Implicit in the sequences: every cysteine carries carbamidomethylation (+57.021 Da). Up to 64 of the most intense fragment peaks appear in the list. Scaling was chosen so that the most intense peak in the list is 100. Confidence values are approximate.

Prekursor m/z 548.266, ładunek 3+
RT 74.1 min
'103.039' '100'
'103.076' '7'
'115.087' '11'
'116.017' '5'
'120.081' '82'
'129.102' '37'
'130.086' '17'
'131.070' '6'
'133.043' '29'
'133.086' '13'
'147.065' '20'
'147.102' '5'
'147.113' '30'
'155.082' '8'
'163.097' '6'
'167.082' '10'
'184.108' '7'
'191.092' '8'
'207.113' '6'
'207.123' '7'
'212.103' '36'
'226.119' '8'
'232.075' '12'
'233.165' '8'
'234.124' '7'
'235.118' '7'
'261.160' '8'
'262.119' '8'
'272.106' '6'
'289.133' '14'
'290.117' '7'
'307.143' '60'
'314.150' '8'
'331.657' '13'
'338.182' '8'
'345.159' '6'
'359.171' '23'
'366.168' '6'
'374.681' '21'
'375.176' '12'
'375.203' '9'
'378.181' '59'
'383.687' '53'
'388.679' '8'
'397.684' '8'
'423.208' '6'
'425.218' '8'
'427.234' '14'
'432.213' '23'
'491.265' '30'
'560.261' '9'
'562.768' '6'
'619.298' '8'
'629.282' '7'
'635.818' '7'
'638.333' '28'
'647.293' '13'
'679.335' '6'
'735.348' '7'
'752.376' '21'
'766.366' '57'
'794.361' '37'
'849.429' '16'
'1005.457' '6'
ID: CKRDSFPNFLACK (firm)
Mods: only the fixed ones | Calculated mass: 1641.7756 Da | Backbone bonds with an ion: 10 of 12 | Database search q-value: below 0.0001 | Taxon: Mus musculus
Peak annotations:
120.081  F immonium
129.102  y(1)-18
130.086  y(1)-17
133.043  a(1)
147.113  y(1)
184.108  PN-28 internal
212.103  PN internal
232.075  AC internal
233.165  FL-28 internal
234.124  NF-28 internal
261.160  FL internal
262.119  NF internal
272.106  b(2)-17
289.133  b(2)
290.117  y(2)-17
307.143  y(2)
345.159  LAC internal
359.171  FPN internal
375.203  NFL internal
378.181  y(3)
388.679  b(6)-18^2
397.684  b(6)^2
425.218  y(7)^2
491.265  y(4)
560.261  b(4)
619.298  a(5)
629.282  b(5)-18
638.333  y(5)
647.293  b(5)
735.348  y(6)-17
752.376  y(6)
766.366  a(6)
794.361  b(6)
849.429  y(7)
1005.457  b(8)

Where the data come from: The sample comes from Mus musculus. Sample details: fraction: SAX fraction pH 11. The enzyme used for digestion was trypsin. For these spectra the fragmentation method was HCD.